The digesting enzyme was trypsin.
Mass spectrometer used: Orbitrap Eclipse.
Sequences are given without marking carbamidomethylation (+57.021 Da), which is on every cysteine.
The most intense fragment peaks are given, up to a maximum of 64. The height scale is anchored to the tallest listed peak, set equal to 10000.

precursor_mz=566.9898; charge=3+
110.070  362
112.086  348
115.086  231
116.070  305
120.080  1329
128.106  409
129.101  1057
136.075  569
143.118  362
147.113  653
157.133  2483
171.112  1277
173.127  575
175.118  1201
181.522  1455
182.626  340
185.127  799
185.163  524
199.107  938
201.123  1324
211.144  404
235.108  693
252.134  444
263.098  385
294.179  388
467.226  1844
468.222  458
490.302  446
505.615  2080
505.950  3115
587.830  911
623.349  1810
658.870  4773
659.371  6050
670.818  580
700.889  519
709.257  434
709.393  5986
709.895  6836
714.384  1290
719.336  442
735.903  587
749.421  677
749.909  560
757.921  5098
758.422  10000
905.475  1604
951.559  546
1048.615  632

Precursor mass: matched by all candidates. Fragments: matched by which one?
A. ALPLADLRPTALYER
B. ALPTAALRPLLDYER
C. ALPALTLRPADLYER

Choice B (ALPTAALRPLLDYER). Looking at matched b and y ions, we get 6 for A, 9 for B and 5 for C.

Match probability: 0.99
Annotation:
112.086 → imm R-NH3
136.075 → imm Y
157.133 → a2
175.118 → y1
185.127 → b2
467.226 → y3
505.615 → y13^3
505.950 → y13^3 iso1
587.830 → y9^2
623.349 → y10^2
658.870 → y11^2
659.371 → y11^2 iso1
700.889 → y12-NH3^2
709.393 → y12^2
709.895 → y12^2 iso1
757.921 → y13^2
905.475 → y7